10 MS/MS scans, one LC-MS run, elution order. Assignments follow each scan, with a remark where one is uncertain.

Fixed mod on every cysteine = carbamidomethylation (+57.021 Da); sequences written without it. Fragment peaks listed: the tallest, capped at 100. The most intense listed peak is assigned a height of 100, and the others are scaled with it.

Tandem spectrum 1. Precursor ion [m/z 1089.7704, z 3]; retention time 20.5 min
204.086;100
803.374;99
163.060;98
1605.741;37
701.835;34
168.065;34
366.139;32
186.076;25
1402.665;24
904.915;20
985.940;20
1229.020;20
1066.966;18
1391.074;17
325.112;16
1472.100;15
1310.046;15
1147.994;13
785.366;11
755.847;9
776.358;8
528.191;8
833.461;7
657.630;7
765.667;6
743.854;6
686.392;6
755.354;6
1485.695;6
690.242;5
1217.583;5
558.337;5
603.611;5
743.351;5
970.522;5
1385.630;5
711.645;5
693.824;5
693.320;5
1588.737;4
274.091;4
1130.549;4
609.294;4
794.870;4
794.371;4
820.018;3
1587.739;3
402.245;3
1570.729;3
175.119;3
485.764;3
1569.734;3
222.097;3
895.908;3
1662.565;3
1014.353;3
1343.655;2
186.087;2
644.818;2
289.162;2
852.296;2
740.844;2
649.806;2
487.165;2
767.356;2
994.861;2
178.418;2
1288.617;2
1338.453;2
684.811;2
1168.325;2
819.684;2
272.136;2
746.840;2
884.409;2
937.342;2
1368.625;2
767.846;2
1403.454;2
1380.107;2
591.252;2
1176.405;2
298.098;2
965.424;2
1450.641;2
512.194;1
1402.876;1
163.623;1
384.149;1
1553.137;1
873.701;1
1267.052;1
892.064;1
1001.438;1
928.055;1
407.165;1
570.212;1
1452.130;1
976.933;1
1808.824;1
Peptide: NASCHFQGVINR plus an N-glycan near 1865 Da; its composition is open (90%)
Neutral mass: 3266.289 Da
Assigned peaks: y1 175.119 | y2 289.162 | y3 402.245 | y5 558.337 | y6 686.392 | y7 833.461 | y8 970.522 | y8^2+ 485.764 | y9 1130.549 | y10 1217.583 | y10^2+ 609.294 | y11 1288.617 | y11^2+ 644.818 | b2 186.087 | b5 570.212 | b9 1001.438 | y2-17 272.136 | HexNAc-2H2O oxonium 168.065 | HexNAc-H2O oxonium 186.076 | HexNAc oxonium 204.086 | HexHexNAc oxonium 366.139 | Hex2HexNAc oxonium 528.191 | Y2^3+ 603.611 | Y3^3+ 657.630 | Y0^2+ 701.835 | Y4^3+ 711.645 | Y5^3+ 765.667 | Y1^2+ 803.374 | Y2^2+ 904.915 | Y3^2+ 985.940 | Y4^2+ 1066.966 | Y5^2+ 1147.994 | Y0 1402.665 | Y1 1605.741 | Y2 1808.824 | CH internal 298.098

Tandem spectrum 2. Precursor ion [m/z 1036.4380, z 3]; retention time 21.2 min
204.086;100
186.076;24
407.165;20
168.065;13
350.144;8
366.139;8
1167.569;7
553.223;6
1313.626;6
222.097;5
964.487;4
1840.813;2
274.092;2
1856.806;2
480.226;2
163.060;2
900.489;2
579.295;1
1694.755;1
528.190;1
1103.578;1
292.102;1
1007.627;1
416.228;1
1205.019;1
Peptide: N[+2141.7880]ATVVWM[+15.9949]K as its M+1 isotope (90%)
Modified residues: an N-glycan of composition HexNAc6Hex3Fuc1NeuAc1 on N1 and oxidation on M7; Neutral mass: 3106.292 Da (M+1 peak)
Assigned peaks: y3 480.226 | y4 579.295 | y3-64 416.228 | HexNAc-2H2O oxonium 168.065 | HexNAc-H2O oxonium 186.076 | HexNAc oxonium 204.086 | NeuAc-H2O oxonium 274.092 | NeuAc oxonium 292.102 | HexHexNAc oxonium 366.139 | Hex2HexNAc oxonium 528.190 | Y0 964.487 | Y1 1167.569 | Y1+Fuc 1313.626 | Y4 1694.755 | Y5 1856.806

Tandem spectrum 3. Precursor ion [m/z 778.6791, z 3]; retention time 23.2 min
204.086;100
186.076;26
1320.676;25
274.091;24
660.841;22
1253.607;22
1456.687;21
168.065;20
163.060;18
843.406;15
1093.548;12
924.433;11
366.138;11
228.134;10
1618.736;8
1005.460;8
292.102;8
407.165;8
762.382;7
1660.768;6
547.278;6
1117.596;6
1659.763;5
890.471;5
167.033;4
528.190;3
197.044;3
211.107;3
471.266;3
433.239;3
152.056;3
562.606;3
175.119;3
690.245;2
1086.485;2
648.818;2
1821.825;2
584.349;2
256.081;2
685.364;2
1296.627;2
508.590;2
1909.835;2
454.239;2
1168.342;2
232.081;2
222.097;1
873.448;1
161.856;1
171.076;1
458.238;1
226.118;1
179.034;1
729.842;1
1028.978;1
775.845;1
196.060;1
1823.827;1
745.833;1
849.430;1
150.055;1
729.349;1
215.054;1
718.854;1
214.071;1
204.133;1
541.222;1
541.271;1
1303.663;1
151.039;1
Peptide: VQPFNVTQGK carrying about 1216 Da of N-glycan of unsettled composition (90%)
Neutral mass: 2333.015 Da
Assigned peaks: y2 204.133 | y4 433.239 | y8 890.471 | b2 228.134 | b6 685.364 | y8-17 873.448 | b2-17 211.107 | b4-18 454.239 | HexNAc-2H2O oxonium 168.065 | HexNAc-H2O oxonium 186.076 | HexNAc oxonium 204.086 | HexHexNAc oxonium 366.138 | Y2^3+ 508.590 | Hex2HexNAc oxonium 528.190 | Y3^3+ 562.606 | Y1^2+ 660.841 | Y2^2+ 762.382 | Y3^2+ 843.406 | Y4^2+ 924.433 | Y5^2+ 1005.460 | Y0 1117.596 | Y1 1320.676 | QP internal 226.118 | PFNV internal 458.238

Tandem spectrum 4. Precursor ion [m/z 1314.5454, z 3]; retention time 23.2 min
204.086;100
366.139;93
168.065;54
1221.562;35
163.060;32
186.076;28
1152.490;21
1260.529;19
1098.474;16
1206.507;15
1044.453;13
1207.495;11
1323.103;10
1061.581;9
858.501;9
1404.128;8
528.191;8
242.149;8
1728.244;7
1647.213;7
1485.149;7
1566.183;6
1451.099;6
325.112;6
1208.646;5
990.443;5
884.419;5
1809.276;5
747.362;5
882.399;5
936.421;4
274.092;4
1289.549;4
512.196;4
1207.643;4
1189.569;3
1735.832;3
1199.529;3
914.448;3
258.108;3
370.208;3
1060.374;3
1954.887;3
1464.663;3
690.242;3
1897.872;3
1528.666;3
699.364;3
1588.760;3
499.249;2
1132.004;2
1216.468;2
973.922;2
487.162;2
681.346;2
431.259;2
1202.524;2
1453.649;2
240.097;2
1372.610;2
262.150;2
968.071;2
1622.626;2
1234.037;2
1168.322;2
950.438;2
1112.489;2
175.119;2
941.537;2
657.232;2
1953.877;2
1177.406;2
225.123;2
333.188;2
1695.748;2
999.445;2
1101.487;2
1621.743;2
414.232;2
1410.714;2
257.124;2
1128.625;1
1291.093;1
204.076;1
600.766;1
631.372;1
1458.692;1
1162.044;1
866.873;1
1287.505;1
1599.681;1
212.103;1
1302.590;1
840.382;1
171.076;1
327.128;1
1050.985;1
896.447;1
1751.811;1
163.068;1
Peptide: IQQESLGSAPLM[+15.9949]GDDHPNASR plus an N-glycan near 1703 Da; its composition is open (90%)
Neutral mass: 3940.614 Da
Assigned peaks: y1 175.119 | y2 262.150 | y3 333.188 | y6 681.346 | y19^2+ 999.445 | b2 242.149 | b3 370.208 | b4 499.249 | b6 699.364 | b9 914.448 | b16 1695.748 | y19-18^2+ 990.443 | b2-17 225.123 | b9-18 896.447 | HexNAc-2H2O oxonium 168.065 | HexNAc-H2O oxonium 186.076 | HexNAc oxonium 204.086 | HexHexNAc oxonium 366.139 | Hex2HexNAc oxonium 528.191 | Y2^3+ 882.399 | Y3^3+ 936.421 | Y5^3+ 1044.453 | Y1^2+ 1221.562 | Y2^2+ 1323.103 | Y3^2+ 1404.128 | Y4^2+ 1485.149 | Y5^2+ 1566.183 | PN internal 212.103 | QE-18 internal 240.097 | QQ internal 257.124 | QE internal 258.108

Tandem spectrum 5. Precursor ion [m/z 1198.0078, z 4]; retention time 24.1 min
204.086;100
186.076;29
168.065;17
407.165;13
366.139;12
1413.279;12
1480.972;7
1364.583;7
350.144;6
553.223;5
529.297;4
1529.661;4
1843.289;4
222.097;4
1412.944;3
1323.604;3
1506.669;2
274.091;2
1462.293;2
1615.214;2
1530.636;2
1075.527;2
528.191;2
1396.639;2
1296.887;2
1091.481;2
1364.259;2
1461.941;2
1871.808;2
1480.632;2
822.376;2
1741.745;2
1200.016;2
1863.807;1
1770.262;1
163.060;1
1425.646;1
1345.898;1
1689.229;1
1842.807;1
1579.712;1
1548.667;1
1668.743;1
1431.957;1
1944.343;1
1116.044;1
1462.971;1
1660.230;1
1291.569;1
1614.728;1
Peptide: no reliable match
Neutral mass: 4788.002 Da

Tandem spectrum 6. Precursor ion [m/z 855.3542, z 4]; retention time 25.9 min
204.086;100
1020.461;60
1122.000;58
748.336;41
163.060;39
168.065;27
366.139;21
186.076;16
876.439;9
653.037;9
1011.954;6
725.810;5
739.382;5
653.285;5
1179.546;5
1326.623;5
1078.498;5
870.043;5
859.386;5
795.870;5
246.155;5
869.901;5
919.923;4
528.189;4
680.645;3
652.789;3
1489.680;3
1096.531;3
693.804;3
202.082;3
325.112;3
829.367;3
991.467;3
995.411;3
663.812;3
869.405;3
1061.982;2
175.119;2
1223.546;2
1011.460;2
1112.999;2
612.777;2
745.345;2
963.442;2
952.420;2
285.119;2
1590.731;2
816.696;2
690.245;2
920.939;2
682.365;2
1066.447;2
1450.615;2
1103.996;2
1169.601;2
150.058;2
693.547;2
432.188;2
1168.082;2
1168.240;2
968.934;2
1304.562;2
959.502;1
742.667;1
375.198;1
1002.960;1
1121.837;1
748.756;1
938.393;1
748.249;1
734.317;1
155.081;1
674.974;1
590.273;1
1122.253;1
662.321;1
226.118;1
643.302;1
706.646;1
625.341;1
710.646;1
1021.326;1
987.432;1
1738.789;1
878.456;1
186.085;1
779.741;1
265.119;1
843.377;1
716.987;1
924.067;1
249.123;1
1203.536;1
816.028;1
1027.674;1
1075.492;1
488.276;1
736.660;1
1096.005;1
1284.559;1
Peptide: N[+1378.4757]STFTYFTSDHGGHLEAR (90%)
Modified residues: an N-glycan of composition HexNAc2Hex6 on N1; Neutral mass: 3417.388 Da
Assigned peaks: y1 175.119 | y2 246.155 | y3 375.198 | y4 488.276 | y5 625.341 | y6 682.365 | y7 739.382 | y8 876.439 | y9 991.467 | y10 1078.498 | y11 1179.546 | y11^2+ 590.273 | y12 1326.623 | y12^2+ 663.812 | y13 1489.680 | y13^2+ 745.345 | y14 1590.731 | y14^2+ 795.870 | y15^2+ 869.405 | y16^2+ 919.923 | y17^2+ 963.442 | b2 202.082 | b3-18 285.119 | b4-18 432.188 | b7-18 843.377 | HexNAc-2H2O oxonium 168.065 | HexNAc-H2O oxonium 186.076 | HexNAc oxonium 204.086 | HexHexNAc oxonium 366.139 | Hex2HexNAc oxonium 528.189 | Y3^4+ 652.789 | Y0^3+ 680.645 | Y1^3+ 748.336 | Y2^3+ 816.028 | Y3^3+ 870.043 | Y4^3+ 924.067 | Y0^2+ 1020.461 | Y1^2+ 1122.000 | Y2^2+ 1223.546 | Y3^2+ 1304.562 | TF internal 249.123 | TY internal 265.119 | Y3^4+ isotope 653.037 | Y3^4+ 2nd isotope 653.285 | y15^2+ isotope 869.901

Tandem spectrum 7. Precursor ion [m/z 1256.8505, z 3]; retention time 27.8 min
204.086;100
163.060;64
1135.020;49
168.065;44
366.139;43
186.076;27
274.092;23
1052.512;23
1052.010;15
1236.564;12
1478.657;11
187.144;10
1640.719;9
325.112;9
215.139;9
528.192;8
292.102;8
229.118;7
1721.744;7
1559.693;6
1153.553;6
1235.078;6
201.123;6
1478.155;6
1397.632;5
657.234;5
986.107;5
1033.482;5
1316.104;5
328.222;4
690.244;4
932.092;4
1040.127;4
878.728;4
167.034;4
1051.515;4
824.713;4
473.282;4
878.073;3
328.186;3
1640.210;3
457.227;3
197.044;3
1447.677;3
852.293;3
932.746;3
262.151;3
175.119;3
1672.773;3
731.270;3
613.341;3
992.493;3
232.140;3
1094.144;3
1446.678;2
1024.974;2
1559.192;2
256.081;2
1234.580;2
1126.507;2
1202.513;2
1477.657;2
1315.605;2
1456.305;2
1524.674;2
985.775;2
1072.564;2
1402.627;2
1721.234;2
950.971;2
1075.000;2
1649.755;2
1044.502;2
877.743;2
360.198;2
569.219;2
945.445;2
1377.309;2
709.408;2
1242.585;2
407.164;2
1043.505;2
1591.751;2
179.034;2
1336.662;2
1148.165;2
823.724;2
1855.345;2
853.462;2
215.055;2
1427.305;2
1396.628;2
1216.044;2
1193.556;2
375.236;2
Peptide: DIVEYYNDSNGSHVLQGR plus an N-glycan near 1703 Da; its composition is open (90%)
Neutral mass: 3767.530 Da
Assigned peaks: y1 175.119 | y2 232.140 | y3 360.198 | y4 473.282 | y6 709.408 | y8 853.462 | y13 1446.678 | b2 229.118 | b3 328.186 | b4 457.227 | y15-17 1721.744 | a2 201.123 | HexNAc-2H2O oxonium 168.065 | HexNAc-H2O oxonium 186.076 | HexNAc oxonium 204.086 | HexHexNAc oxonium 366.139 | Hex2HexNAc oxonium 528.192 | Y2^3+ 824.713 | Y3^3+ 878.728 | Y4^3+ 932.746 | Y0^2+ 1033.482 | Y1^2+ 1135.020 | Y2^2+ 1236.564 | y13 isotope 1447.677

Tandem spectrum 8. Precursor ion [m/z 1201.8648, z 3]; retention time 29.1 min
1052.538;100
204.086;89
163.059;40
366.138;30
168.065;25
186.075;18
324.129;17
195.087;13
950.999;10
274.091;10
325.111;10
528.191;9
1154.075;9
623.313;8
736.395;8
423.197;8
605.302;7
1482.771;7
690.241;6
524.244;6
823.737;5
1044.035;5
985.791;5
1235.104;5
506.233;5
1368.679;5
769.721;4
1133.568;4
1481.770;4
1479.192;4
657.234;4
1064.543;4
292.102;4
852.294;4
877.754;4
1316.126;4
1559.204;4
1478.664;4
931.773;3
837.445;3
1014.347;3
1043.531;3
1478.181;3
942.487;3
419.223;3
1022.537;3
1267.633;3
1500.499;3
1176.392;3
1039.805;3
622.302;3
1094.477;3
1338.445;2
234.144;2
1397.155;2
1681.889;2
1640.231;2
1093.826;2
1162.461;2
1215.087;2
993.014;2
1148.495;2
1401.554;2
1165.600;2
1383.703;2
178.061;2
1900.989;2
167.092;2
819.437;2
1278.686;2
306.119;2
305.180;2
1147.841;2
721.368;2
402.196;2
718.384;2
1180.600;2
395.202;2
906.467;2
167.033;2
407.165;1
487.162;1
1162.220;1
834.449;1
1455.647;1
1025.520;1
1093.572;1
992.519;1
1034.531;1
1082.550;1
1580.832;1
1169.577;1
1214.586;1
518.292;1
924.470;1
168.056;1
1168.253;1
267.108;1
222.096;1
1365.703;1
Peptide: GHEVTVLTSSASTLVNASK, glycosylated (about 1703 Da of glycan, composition uncertain) (90%)
Neutral mass: 3602.573 Da
Assigned peaks: y2 234.144 | y3 305.180 | y4 419.223 | y5 518.292 | y12 1165.600 | y13 1278.686 | b2 195.087 | b3 324.129 | b4 423.197 | b5 524.244 | b6 623.313 | b7 736.395 | b8 837.445 | b9 924.470 | b11 1082.550 | b12 1169.577 | b14 1383.703 | b15 1482.771 | y4-17 402.196 | b3-18 306.119 | b5-18 506.233 | b6-18 605.302 | b7-18 718.384 | b8-18 819.437 | b9-18 906.467 | b14-18 1365.703 | a2 167.092 | a4 395.202 | HexNAc-2H2O oxonium 168.065 | HexNAc-H2O oxonium 186.075 | HexNAc oxonium 204.086 | HexHexNAc oxonium 366.138 | Hex2HexNAc oxonium 528.191 | Y2^3+ 769.721 | Y3^3+ 823.737 | Y4^3+ 877.754 | Y5^3+ 931.773 | Y0^2+ 950.999 | Y1^2+ 1052.538 | Y2^2+ 1154.075 | Y3^2+ 1235.104 | Y4^2+ 1316.126 | Y5^2+ 1397.155 | Y0 1900.989 | HE internal 267.108

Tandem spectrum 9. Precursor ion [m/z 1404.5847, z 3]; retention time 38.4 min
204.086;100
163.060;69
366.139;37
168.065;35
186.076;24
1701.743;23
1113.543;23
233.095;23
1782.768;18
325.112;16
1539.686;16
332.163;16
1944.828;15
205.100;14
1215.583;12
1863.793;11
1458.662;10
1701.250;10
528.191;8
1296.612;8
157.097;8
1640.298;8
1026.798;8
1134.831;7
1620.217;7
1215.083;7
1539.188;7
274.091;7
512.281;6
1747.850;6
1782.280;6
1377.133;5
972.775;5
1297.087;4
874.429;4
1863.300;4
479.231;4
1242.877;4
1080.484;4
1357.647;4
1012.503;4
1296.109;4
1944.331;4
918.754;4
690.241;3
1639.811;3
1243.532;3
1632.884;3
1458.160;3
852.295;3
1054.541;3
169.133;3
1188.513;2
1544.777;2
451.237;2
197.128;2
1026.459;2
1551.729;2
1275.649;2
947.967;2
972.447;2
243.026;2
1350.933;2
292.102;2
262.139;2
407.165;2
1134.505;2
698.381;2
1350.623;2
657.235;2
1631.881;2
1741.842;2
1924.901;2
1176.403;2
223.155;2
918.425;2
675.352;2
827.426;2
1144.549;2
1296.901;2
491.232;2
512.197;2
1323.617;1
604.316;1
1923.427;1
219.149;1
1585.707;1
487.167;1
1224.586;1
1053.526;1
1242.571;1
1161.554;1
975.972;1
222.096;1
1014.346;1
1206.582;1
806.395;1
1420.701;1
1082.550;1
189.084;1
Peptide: TMVFPVMYLNESVHIDK plus an N-glycan near 2189 Da; its composition is open (90%)
Neutral mass: 4210.732 Da
Assigned peaks: y2 262.139 | y4 512.281 | y6 698.381 | y7 827.426 | y9 1054.541 | y13 1544.777 | b2 233.095 | b3 332.163 | b4 479.231 | b6 675.352 | b7 806.395 | a2 205.100 | a4 451.237 | HexNAc-2H2O oxonium 168.065 | HexNAc-H2O oxonium 186.076 | HexNAc oxonium 204.086 | HexHexNAc oxonium 366.139 | Hex2HexNAc oxonium 528.191 | Y4^3+ 918.425 | Y5^3+ 972.447 | Y1^2+ 1113.543 | Y2^2+ 1215.083 | Y3^2+ 1296.109 | Y4^2+ 1377.133 | Y5^2+ 1458.160 | PV-28 internal 169.133 | PV internal 197.128 | PVMY internal 491.232 | PVMYL internal 604.316 | Y4^3+ isotope 918.754 | Y5^3+ isotope 972.775 | Y2^2+ isotope 1215.583 | Y3^2+ isotope 1296.612 | Y5^2+ isotope 1458.662

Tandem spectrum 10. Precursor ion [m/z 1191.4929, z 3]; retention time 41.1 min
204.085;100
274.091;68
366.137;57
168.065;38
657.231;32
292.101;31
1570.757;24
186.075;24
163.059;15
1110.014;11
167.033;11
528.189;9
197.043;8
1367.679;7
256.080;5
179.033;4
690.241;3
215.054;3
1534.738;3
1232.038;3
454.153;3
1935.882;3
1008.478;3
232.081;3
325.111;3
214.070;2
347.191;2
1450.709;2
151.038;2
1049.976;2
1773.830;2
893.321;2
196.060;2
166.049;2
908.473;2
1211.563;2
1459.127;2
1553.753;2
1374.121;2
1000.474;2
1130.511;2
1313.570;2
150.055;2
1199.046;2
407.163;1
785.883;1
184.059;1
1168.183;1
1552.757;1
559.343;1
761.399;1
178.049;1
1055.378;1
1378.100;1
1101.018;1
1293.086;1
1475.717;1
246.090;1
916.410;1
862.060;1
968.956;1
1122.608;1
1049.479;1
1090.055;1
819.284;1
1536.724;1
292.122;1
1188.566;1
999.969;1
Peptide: N[+2204.7724]MTLFSDLVAEK (90%)
Modified residues: an N-glycan of composition HexNAc4Hex5NeuAc2 on N1; Neutral mass: 3571.457 Da
Assigned peaks: y3 347.191 | y5 559.343 | y7 761.399 | y8 908.473 | y10 1122.608 | b2 246.090 | HexNAc-2H2O oxonium 168.065 | HexNAc-H2O oxonium 186.075 | HexNAc oxonium 204.085 | NeuAc-H2O oxonium 274.091 | NeuAc oxonium 292.101 | HexHexNAc oxonium 366.137 | Hex2HexNAc oxonium 528.189 | HexHexNAcNeuAc oxonium 657.231 | Y1^2+ 785.883 | Y4^2+ 1049.479 | Y5^2+ 1130.511 | Y0 1367.679 | Y1 1570.757 | Y2 1773.830 | Y3 1935.882 | Y4^2+ isotope 1049.976

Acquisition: The proteins underwent trypsin digestion. Method used for fragmentation: HCD.